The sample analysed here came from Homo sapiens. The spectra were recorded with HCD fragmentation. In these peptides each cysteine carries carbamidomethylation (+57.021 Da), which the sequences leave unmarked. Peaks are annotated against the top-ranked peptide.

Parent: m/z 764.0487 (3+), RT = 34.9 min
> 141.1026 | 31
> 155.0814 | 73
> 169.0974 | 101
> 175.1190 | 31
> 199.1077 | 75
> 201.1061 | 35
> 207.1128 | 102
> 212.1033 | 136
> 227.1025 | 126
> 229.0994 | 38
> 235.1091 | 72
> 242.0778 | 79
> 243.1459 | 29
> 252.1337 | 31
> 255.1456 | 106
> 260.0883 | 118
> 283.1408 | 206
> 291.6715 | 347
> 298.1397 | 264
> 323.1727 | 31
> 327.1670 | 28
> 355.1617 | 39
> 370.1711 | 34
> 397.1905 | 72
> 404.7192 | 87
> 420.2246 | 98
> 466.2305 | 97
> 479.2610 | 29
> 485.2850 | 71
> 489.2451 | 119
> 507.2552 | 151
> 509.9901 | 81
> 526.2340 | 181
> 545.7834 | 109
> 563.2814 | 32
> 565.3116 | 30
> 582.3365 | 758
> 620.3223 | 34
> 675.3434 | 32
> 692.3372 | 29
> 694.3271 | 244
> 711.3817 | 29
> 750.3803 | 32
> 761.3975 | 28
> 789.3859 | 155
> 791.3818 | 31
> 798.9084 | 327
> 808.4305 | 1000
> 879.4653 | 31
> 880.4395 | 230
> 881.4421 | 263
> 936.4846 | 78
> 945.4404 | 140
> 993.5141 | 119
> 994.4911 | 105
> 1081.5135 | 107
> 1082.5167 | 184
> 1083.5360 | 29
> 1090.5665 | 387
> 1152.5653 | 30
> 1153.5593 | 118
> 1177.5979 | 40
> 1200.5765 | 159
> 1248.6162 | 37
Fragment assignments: 141.1026 (int. PA-CO), 155.0814 (int. PG), 169.0974 (int. PA), 175.1190 (y(1)), 199.1077 (int. EP-CO), 201.1061 (a(2)), 212.1033 (int. PGG), 227.1025 (int. EP), 229.0994 (b(2)), 243.1459 (y(5) 2+), 252.1337 (int. PPG), 283.1408 (int. PGGA), 291.6715 (y(6) 2+), 298.1397 (int. PAE), 323.1727 (int. APPG), 355.1617 (int. GAPE), 397.1905 (b(4)), 404.7192 (y(8) 2+), 420.2246 (int. PAPPG), 466.2305 (int. PAEPA), 485.2850 (y(5)), 507.2552 (int. PPGPAS), 526.2340 (b(5)), 545.7834 (y(12) 2+), 563.2814 (int. PAEPAP), 565.3116 (y(6)-NH3), 582.3365 (y(6)), 694.3271 (b(7)), 711.3817 (y(7)), 750.3803 (y(17) 2+), 791.3818 (b(8)), 798.9084 (y(18) 2+), 808.4305 (y(8)), 879.4653 (y(9)), 936.4846 (y(10)), 945.4404 (b(10)), 993.5141 (y(11)), 1090.5665 (y(12)), 1177.5979 (y(13)), 1200.5765 (b(13)), 1248.6162 (y(14))
Peptide call: PMPAEPAPPGPASPGGAPEPPAAAR
Assignment confidence: 99%
Mods: none; Matched intensity: 74%; Protein match: Cadherin-related family member 5 (CDHR5, Q9HBB8); Precursor neutral mass: 2289.124 Da